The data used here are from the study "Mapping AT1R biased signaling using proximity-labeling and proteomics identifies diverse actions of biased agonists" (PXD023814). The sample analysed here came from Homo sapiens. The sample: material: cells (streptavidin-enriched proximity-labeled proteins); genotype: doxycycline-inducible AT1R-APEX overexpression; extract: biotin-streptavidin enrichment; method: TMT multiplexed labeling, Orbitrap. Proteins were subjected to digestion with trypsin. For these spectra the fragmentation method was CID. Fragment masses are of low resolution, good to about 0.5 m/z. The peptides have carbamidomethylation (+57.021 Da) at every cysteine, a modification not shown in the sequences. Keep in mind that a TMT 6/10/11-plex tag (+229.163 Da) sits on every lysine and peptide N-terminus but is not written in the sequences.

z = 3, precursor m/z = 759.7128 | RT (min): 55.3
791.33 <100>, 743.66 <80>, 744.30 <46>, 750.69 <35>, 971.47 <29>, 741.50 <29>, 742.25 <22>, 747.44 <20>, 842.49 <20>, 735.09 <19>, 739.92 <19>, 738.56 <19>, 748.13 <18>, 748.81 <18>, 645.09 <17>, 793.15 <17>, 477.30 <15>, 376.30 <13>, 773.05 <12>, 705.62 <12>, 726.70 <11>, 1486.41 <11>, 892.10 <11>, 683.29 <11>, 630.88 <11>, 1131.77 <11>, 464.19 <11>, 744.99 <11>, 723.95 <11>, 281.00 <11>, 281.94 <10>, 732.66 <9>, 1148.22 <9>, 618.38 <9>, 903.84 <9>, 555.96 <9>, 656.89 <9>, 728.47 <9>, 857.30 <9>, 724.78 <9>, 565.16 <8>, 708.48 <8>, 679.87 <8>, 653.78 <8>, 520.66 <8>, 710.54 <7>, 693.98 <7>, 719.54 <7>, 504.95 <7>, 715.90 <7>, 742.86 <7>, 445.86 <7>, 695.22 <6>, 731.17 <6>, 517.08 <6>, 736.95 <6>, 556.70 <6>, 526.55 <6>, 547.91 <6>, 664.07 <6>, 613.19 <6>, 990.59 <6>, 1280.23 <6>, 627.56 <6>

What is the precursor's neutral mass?
With 1.00728 as the proton mass, (m/z − 1.00728) × 3 = 2276.117 Da.

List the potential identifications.
TSLVIVESADNQPETCER (confidence 99%)

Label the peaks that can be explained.
464.19	y3
517.08	y8²⁺
565.16	y4
653.78	y11²⁺
679.87	b11²⁺
735.09	b12-H2O²⁺
744.30	b12²⁺
791.33	y6
842.49	b6
857.30	b14²⁺
971.47	b7
1148.22	y9

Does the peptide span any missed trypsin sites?
No missed sites.